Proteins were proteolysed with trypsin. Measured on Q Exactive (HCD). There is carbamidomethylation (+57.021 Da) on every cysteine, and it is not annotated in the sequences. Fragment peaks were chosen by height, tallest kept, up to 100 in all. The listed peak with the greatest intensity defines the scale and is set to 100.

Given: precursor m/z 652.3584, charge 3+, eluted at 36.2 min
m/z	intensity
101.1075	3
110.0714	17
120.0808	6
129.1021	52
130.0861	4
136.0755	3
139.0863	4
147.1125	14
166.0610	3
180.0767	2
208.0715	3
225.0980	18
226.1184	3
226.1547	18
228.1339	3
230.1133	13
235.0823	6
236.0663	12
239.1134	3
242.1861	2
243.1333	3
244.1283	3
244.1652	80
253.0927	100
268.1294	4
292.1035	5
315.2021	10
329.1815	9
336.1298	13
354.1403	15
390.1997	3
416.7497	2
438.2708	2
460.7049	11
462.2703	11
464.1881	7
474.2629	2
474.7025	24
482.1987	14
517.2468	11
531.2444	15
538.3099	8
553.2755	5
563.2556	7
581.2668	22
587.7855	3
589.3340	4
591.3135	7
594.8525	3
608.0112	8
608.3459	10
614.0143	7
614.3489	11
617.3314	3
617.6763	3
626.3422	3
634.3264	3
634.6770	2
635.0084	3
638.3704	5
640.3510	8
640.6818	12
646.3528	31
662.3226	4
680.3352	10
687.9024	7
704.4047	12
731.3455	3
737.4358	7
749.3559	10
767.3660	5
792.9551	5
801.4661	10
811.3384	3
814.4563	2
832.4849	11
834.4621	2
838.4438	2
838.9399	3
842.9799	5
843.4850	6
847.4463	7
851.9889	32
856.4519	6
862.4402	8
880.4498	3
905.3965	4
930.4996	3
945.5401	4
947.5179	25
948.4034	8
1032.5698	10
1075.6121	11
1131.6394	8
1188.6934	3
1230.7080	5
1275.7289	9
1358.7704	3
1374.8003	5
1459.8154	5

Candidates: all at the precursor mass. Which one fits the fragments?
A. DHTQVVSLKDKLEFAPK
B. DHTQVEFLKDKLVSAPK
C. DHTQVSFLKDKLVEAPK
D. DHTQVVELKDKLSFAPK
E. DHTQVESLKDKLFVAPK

A (DHTQVVSLKDKLEFAPK). Looking at matched b and y ions, we get 29 for A, 13 for B, 13 for C, 17 for D and 13 for E.

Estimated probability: 99%
Annotated peaks:
* 101.11 = imm(K)
* 110.07 = imm(H)
* 120.08 = imm(F)
* 129.10 = y1-H2O
* 130.09 = y1-NH3
* 147.11 = y1
* 225.10 = a2
* 226.15 = y2-H2O
* 228.13 = int(QV)
* 230.11 = int(TQ)
* 235.08 = b2-H2O
* 239.11 = int(HT)
* 242.19 = int(LK)
* 243.13 = int(LE)
* 244.13 = int(KD)
* 244.17 = y2
* 253.09 = b2
* 315.20 = y3
* 329.18 = int(TQV)
* 336.13 = b3-H2O
* 354.14 = b3
* 390.20 = int(LEF)
* 416.75 = y7++
* 462.27 = y4
* 464.19 = b4-H2O
* 474.26 = y8++
* 482.20 = b4
* 538.31 = y9++
* 553.28 = a5
* 563.26 = b5-H2O
* 581.27 = b5
* 591.31 = y5
* 594.85 = y10++
* 614.01 = y16+++
* 614.35 = y16+++ isotope
* 617.33 = b11-H2O++
* 626.34 = b11++
* 638.37 = y11++
* 646.35 = precursor-H2O+++
* 662.32 = b6-H2O
* 680.34 = b6
* 687.90 = y12++
* 737.44 = y13++
* 749.36 = b7-H2O
* 767.37 = b7
* 792.96 = y14-NH3++
* 801.47 = y14++
* 832.48 = y7
* 842.98 = y15-H2O++
* 843.49 = y15-H2O++ isotope
* 847.45 = b15-H2O++
* 851.99 = y15++
* 856.45 = b15++
* 862.44 = b8-H2O
* 880.45 = b8
* 930.50 = y8-NH3
* 947.52 = y8
* 1075.61 = y9
* 1188.69 = y10
* 1275.73 = y11
* 1374.80 = y12